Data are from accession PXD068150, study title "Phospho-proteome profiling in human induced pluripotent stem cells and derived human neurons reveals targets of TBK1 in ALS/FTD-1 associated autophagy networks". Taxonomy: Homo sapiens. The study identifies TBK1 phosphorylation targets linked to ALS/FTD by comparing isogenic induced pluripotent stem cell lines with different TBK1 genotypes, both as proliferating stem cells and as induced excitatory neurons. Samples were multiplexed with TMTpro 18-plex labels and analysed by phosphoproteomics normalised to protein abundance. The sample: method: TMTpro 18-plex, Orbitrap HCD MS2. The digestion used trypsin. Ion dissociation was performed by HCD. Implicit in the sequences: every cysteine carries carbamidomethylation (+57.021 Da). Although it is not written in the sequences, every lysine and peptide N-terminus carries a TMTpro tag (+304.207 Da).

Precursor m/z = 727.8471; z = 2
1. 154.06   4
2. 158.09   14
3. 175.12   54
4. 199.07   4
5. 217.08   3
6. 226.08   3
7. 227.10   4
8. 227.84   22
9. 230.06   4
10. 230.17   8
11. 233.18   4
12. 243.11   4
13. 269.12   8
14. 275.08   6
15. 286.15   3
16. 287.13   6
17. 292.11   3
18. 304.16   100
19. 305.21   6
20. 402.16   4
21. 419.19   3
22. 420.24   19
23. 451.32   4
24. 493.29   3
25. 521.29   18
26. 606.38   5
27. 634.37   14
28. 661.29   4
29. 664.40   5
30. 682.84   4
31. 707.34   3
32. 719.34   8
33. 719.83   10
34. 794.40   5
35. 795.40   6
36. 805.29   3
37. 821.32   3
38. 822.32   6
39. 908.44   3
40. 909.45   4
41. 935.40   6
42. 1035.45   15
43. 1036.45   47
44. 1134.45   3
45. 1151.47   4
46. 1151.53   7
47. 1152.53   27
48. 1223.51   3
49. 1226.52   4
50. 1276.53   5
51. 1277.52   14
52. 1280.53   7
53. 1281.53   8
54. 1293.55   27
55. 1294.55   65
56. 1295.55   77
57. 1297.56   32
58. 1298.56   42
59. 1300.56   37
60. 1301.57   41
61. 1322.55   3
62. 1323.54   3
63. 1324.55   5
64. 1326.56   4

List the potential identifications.
DTICNQDER
Certainty: 99%

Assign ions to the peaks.
158.09 y1-NH3, 175.12 y1, 286.15 y2-H2O, 287.13 y2-NH3, 304.16 y2, 305.21 intact tag, 402.16 y3-NH3, 419.19 y3, 420.24 b1, 493.29 a2, 521.29 b2, 606.38 a3, 634.37 b3, 661.29 y5, 794.40 b4, 821.32 y6, 908.44 b5, 909.45 b5+i, 1035.45 y8, 1151.53 b7